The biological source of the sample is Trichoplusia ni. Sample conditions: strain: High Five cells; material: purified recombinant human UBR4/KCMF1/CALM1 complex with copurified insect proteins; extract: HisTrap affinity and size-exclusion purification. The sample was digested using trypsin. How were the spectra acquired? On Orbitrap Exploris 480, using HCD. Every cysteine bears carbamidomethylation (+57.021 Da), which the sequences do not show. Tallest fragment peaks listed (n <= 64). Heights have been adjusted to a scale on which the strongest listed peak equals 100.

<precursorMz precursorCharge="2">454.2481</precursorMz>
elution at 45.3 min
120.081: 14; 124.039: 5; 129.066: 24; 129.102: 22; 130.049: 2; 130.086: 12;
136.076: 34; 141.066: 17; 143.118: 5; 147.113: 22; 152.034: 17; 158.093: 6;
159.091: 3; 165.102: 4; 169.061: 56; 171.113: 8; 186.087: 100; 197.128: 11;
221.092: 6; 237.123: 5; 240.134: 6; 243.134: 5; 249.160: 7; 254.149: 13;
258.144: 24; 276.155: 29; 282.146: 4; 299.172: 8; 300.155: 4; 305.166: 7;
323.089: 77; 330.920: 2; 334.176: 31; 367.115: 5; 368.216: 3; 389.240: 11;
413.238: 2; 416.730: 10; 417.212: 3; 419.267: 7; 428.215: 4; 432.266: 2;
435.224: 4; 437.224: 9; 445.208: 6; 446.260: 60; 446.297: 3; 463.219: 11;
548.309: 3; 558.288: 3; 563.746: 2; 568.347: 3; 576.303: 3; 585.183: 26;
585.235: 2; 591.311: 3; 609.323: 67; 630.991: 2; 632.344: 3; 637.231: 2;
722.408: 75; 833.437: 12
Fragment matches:
y1 +K 147.11
y2 +E 276.16
y3 +L 389.24
y4 +G 446.26
y5 +Y 609.32
y5^2 305.17
y6 +L 722.41
b2 +GQ 186.09
b3 +L 299.17
b6 +YGL 632.34
y1-H2O 129.10
y1-NH3 130.09
y2-H2O 258.14
y5-H2O 591.31
y7-NH3 833.44
y7-H2O^2 416.73
b2-NH3 169.06
b3-NH3 282.15
b4-NH3 445.21
a2 158.09
internal GL-CO 143.12
internal GL 171.11
internal YG 221.09
internal LE 243.13
internal GLE 300.16
internal LYG 334.18
internal YGLE 463.22
Y immonium 136.08
Candidates, best first:
  GQLYGLEK (prob. 99%)
Modifications: none
Mass error: +0.6 ppm
Share of listed intensity explained: 68%
Backbone bonds with an ion: 6 of 7
From protein: La-related protein 1-like (LOC113508673, A0A7E5X2W4)
Position in protein: 1141-1148
Precursor neutral mass: 906.482 Da
Residues whose order the peaks leave open: G1-Q2